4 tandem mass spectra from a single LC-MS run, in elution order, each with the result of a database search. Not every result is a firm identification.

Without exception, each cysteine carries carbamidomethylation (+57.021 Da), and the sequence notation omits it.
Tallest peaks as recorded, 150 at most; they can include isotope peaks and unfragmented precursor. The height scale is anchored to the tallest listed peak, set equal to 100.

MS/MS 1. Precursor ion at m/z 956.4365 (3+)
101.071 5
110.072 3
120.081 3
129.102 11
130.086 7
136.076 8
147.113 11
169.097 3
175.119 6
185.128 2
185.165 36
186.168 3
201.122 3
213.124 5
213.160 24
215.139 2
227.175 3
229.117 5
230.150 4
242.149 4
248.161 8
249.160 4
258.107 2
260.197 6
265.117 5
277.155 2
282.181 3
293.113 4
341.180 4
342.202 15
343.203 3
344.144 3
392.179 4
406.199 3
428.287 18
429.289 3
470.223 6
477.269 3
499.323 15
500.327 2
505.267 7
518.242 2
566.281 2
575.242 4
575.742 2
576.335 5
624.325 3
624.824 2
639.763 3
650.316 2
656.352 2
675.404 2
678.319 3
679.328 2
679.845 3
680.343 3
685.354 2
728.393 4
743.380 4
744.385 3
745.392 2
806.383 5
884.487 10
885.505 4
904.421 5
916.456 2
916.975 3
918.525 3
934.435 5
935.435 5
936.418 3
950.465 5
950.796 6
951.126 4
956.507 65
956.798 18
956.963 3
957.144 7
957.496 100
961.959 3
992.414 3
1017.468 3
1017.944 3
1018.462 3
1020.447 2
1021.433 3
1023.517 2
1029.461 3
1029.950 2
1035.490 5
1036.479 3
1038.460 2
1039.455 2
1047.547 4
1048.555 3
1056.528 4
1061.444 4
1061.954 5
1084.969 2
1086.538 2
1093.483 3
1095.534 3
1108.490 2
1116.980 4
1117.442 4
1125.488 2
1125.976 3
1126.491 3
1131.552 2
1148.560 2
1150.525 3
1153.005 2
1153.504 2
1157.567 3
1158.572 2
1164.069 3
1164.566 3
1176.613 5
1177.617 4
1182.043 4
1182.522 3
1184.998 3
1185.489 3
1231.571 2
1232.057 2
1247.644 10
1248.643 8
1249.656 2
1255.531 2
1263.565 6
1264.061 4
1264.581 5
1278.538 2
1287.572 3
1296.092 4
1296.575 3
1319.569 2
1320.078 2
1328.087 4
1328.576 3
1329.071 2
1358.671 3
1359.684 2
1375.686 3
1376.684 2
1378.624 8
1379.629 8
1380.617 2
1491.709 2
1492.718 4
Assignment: IVEYLQSYDEITAM(ox)TGDGVNDAPALK with a calcium ion in place of two protons (+37.947 Da) (unlocalised) (90%)
Marked peaks: 147.113 is y1, 260.197 is y2, 428.287 is y4, 499.323 is y5, 728.393 is y7, 884.487 is y9, 1056.528 is y11, 1157.567 is y12, 936.418 is y18 2+, 1017.944 is y19 2+, 1061.444 is y20 2+, 1125.488 is y21 2+, 1182.043 is y22 2+, 1263.565 is y23 2+, 1328.087 is y24 2+, 213.160 is b2, 342.202 is b3, 505.267 is b4, 1278.538 is b10, 129.102 is y1-H2O, 130.086 is y1-NH3, 1287.572 is y13-NH3, 1093.483 is y21-CH4SO 2+, 1116.980 is y21-NH3 2+, 185.165 is a2, 477.269 is a4, 169.097 is int AP, 185.128 is int AL, 201.122 is int VE-CO, 215.139 is int IT, 229.117 is int VE, 242.149 is int LQ, 249.160 is int YL-CO, 265.117 is int EY-CO, 277.155 is int YL, 282.181 is int PAL, 293.113 is int EY, 392.179 is int VEY, 406.199 is int EYL, 101.071 is imm(Q), 136.076 is imm(Y), 186.168 is a2 isotope, 343.203 is b3 isotope, 429.289 is y4 isotope, 500.327 is y5 isotope, 1061.954 is y20 2+ isotope, 1158.572 is y12 isotope, 1264.061 is y23 2+ isotope

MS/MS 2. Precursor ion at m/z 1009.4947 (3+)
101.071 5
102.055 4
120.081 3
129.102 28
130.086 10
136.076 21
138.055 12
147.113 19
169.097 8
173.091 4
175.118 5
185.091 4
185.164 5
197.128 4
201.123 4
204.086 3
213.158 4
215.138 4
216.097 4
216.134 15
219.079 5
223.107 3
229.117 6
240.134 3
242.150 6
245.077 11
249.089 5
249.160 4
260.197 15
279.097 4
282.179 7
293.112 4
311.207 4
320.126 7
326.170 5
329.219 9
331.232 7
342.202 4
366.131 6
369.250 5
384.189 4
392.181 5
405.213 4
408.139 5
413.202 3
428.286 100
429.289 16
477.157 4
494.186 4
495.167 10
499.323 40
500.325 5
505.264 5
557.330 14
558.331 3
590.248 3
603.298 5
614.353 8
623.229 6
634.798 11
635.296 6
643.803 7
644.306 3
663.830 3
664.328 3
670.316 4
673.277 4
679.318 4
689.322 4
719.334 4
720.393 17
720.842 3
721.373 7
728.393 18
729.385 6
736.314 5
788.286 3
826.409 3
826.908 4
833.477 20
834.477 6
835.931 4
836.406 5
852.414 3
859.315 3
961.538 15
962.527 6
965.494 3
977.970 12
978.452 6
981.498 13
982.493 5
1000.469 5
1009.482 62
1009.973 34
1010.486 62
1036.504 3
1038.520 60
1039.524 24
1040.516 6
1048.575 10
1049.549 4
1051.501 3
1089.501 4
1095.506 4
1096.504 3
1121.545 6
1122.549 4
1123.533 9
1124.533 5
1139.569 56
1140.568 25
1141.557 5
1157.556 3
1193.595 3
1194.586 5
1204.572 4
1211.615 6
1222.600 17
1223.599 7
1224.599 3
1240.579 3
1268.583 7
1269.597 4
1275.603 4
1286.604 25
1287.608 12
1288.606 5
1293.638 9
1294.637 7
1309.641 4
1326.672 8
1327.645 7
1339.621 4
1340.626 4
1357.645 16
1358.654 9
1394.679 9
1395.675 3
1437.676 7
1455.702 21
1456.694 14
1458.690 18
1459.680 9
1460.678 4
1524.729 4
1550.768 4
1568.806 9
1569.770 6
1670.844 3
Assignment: SKIVEYLQSYDEITAM(ox)TGD(-h2o)GVNDAPALK (85%)
Formula: C132H208N32O47S
Marked peaks: 147.113 is y1, 260.197 is y2, 331.232 is y3, 499.323 is y5, 614.353 is y6, 728.393 is y7, 981.498 is y10, 1038.520 is y11, 1139.569 is y12, 1286.604 is y13, 643.803 is y13 2+, 1357.645 is y14, 679.318 is y14 2+, 1458.690 is y15, 216.134 is b2, 329.219 is b3, 428.286 is b4, 557.330 is b5, 720.393 is b6, 833.477 is b7, 961.538 is b8, 1048.575 is b9, 663.830 is b11 2+, 1455.702 is b12, 129.102 is y1-H2O, 130.086 is y1-NH3, 1222.600 is y13-CH4SO, 1268.583 is y13-H2O, 634.798 is y13-H2O 2+, 1293.638 is y14-CH4SO, 1339.621 is y14-H2O, 670.316 is y14-H2O 2+, 720.842 is y15-H2O 2+, 311.207 is b3-H2O, 1309.641 is b11-NH3, 1437.676 is b12-H2O, 1550.768 is b13-H2O, 826.409 is b14-H2O 2+, 826.908 is b14-NH3 2+, 169.097 is int AP, 173.091 is int TA, 185.164 is int IV-CO, 197.128 is int IT-H2O, 201.123 is int VE-CO, 213.158 is int IV, 215.138 is int IT, 216.097 is int QS, 219.079 is int AM(ox), 229.117 is int VE, 240.134 is int APA, 242.150 is int LQ, 245.077 is int DE, 249.089 is int M(ox)T, 279.097 is int YD, 282.179 is int PAL, 293.112 is int EY, 320.126 is int TAM(ox), 342.202 is int IVE, 366.131 is int SYD, 392.181 is int VEY, 405.213 is int YLQ, 408.139 is int YDE, 494.186 is int QSYD, 505.264 is int IVEY, 101.071 is imm(Q), 102.055 is imm(E), 136.076 is imm(Y), 429.289 is b4 isotope, 500.325 is y5 isotope, 558.331 is b5 isotope, 635.296 is y13-H2O 2+ isotope, 644.306 is y13 2+ isotope, 664.328 is b11 2+ isotope, 834.477 is b7 isotope, 982.493 is y10 isotope, 1039.524 is y11 isotope, 1140.568 is y12 isotope, 1223.599 is y13-CH4SO isotope, 1224.599 is y13-CH4SO 2nd isotope, 1269.597 is y13-H2O isotope, 1287.608 is y13 isotope, 1288.606 is y13 2nd isotope, 1294.637 is y14-CH4SO isotope, 1340.626 is y14-H2O isotope, 1358.654 is y14 isotope, 1456.694 is b12 isotope

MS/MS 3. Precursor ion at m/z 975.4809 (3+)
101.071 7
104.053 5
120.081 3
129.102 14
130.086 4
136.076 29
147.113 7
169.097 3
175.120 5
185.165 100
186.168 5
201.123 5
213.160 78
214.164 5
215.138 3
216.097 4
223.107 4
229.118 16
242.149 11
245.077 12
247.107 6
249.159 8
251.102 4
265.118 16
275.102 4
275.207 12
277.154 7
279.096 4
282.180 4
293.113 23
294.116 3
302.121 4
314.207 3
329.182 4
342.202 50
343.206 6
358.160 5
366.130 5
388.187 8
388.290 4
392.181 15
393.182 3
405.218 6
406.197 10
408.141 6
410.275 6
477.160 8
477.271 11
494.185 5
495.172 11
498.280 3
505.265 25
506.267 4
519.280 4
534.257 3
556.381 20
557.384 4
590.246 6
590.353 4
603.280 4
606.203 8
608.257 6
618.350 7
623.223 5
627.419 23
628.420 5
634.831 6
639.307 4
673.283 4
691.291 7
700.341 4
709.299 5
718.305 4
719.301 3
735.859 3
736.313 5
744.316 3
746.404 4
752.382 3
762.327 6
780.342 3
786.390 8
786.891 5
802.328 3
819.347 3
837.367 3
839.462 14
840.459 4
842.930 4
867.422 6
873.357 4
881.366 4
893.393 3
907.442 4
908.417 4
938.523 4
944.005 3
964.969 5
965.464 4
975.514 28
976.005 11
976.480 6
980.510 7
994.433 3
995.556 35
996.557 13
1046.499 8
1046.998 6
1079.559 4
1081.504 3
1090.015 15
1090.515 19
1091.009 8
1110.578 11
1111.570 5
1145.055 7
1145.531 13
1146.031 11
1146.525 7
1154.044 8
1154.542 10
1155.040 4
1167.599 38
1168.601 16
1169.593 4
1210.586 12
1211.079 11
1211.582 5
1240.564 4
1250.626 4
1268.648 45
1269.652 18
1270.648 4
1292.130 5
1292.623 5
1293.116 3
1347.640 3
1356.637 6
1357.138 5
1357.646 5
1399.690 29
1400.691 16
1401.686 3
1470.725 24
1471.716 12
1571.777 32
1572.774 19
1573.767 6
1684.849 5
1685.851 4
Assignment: IVEYLQSYDEITAMTGDGVN(-nh3)DAPALKK (75%)
Marked peaks: 147.113 is y1, 275.207 is y2, 388.290 is y3, 556.381 is y5, 627.419 is y6, 839.462 is y8, 938.523 is y9, 995.556 is y10, 498.280 is y10 2+, 1110.578 is y11, 1167.599 is y12, 1268.648 is y13, 634.831 is y13 2+, 1399.690 is y14, 700.341 is y14 2+, 1470.725 is y15, 735.859 is y15 2+, 1571.777 is y16, 786.390 is y16 2+, 1684.849 is y17, 842.930 is y17 2+, 964.969 is y19 2+, 1046.499 is y20 2+, 1090.015 is y21 2+, 1154.044 is y22 2+, 1210.586 is y23 2+, 1356.637 is y25 2+, 213.160 is b2, 342.202 is b3, 505.265 is b4, 618.350 is b5, 746.404 is b6, 1240.564 is b10, 129.102 is y1-H2O, 130.086 is y1-NH3, 1250.626 is y13-H2O, 1145.531 is y22-NH3 2+, 1347.640 is y25-H2O 2+, 185.165 is a2, 477.271 is a4, 590.353 is a5, 169.097 is int AP, 201.123 is int VE-CO, 215.138 is int IT, 216.097 is int QS, 223.107 is int SY-CO, 229.118 is int VE, 242.149 is int LQ, 245.077 is int DE, 249.159 is int YL-CO, 251.102 is int SY, 265.118 is int EY-CO, 275.102 is int EY-H2O, 277.154 is int YL, 279.096 is int YD, 282.180 is int PAL, 293.113 is int EY, 329.182 is int LQS, 358.160 is int DEI, 366.130 is int SYD, 388.187 is int EYL-H2O, 392.181 is int VEY, 406.197 is int EYL, 408.141 is int YDE, 410.275 is int PALK, 494.185 is int QSYD, 495.172 is int SYDE, 534.257 is int EYLQ, 101.071 is imm(Q), 104.053 is imm(M), 136.076 is imm(Y), 186.168 is a2 isotope, 214.164 is b2 isotope, 294.116 is int EY isotope, 343.206 is b3 isotope, 393.182 is int VEY isotope, 506.267 is b4 isotope, 557.384 is y5 isotope, 628.420 is y6 isotope, 786.891 is y16 2+ isotope, 840.459 is y8 isotope, 965.464 is y19 2+ isotope, 996.557 is y10 isotope, 1046.998 is y20 2+ isotope, 1090.515 is y21 2+ isotope, 1091.009 is y21 2+ 2nd isotope, 1146.031 is y22-NH3 2+ isotope, 1146.525 is y22-NH3 2+ 2nd isotope, 1154.542 is y22 2+ isotope, 1155.040 is y22 2+ 2nd isotope, 1168.601 is y12 isotope, 1211.079 is y23 2+ isotope, 1211.582 is y23 2+ 2nd isotope, 1269.652 is y13 isotope, 1270.648 is y13 2nd isotope, 1357.138 is y25 2+ isotope, 1357.646 is y25 2+ 2nd isotope, 1400.691 is y14 isotope, 1401.686 is y14 2nd isotope, 1471.716 is y15 isotope, 1572.774 is y16 isotope, 1573.767 is y16 2nd isotope, 1685.851 is y17 isotope

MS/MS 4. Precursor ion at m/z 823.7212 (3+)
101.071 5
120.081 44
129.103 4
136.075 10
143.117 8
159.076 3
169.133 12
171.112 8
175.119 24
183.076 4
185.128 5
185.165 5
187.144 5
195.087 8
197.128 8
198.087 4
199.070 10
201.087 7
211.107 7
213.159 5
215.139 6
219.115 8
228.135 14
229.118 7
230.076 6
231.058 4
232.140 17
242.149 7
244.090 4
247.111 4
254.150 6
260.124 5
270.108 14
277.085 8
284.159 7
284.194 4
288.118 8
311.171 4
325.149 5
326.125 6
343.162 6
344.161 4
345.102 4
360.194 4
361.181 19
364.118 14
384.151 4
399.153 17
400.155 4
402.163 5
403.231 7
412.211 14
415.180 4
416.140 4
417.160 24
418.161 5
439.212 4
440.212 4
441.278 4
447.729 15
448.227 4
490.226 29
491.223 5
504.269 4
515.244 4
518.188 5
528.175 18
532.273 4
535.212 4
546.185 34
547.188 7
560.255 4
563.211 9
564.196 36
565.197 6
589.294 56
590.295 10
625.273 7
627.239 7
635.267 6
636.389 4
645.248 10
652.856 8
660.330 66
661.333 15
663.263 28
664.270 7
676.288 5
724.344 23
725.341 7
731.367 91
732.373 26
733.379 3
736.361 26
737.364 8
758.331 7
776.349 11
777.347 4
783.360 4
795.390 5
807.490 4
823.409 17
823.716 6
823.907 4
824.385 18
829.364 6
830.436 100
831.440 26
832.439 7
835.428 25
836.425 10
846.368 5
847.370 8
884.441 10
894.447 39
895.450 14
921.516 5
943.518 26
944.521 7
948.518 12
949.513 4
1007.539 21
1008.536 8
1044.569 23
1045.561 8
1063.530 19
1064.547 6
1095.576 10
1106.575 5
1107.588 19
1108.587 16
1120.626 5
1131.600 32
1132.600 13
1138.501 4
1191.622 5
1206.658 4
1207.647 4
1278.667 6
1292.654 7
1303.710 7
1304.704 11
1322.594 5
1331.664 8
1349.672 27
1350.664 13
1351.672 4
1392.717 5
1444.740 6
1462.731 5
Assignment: (fo)-TASEM(ox)VLADDNFSTIVAAVEEGR (85%)
Formula: C103H165N27O41S
Marked peaks: 175.119 is y1, 232.140 is y2, 361.181 is y3, 490.226 is y4, 589.294 is y5, 660.330 is y6, 731.367 is y7, 830.436 is y8, 943.518 is y9, 1044.569 is y10, 1131.600 is y11, 1278.667 is y12, 1392.717 is y13, 201.087 is b2, 288.118 is b3, 417.160 is b4, 564.196 is b5, 663.263 is b6, 776.349 is b7, 183.076 is b2-H2O, 270.108 is b3-H2O, 399.153 is b4-H2O, 546.185 is b5-H2O, 645.248 is b6-H2O, 758.331 is b7-H2O, 260.124 is a3, 635.267 is a6, 823.716 is precursor 3+, 143.117 is int VA-CO, 159.076 is int AS, 171.112 is int VA, 185.128 is int LA, 185.165 is int VL-CO, 187.144 is int TI-CO, 197.128 is int TI-H2O, 211.107 is int VE-H2O, 213.159 is int VL, 215.139 is int TI, 219.115 is int M(ox)V-CO, 229.118 is int VE, 230.076 is int DN, 242.149 is int VAA, 247.111 is int M(ox)V, 277.085 is int EM(ox), 284.194 is int VLA, 345.102 is int DDN, 360.194 is int M(ox)VL, 364.118 is int SEM(ox), 415.180 is int LADD, 416.140 is int ADDN, 120.081 is imm(F), 400.155 is b4-H2O isotope, 418.161 is b4 isotope, 547.188 is b5-H2O isotope, 565.197 is b5 isotope, 590.295 is y5 isotope, 661.333 is y6 isotope, 664.270 is b6 isotope, 732.373 is y7 isotope, 733.379 is y7 2nd isotope, 777.347 is b7 isotope, 831.440 is y8 isotope, 832.439 is y8 2nd isotope, 944.521 is y9 isotope, 1132.600 is y11 isotope

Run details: The sample under study is from Mus musculus. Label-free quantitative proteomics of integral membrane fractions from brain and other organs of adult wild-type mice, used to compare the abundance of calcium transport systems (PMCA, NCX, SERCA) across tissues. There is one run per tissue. Recorded for this sample: genotype: wild type; material: skeletal muscle; extract: integral membrane fraction (carbonate-extracted); time: adult. enzyme=trypsin.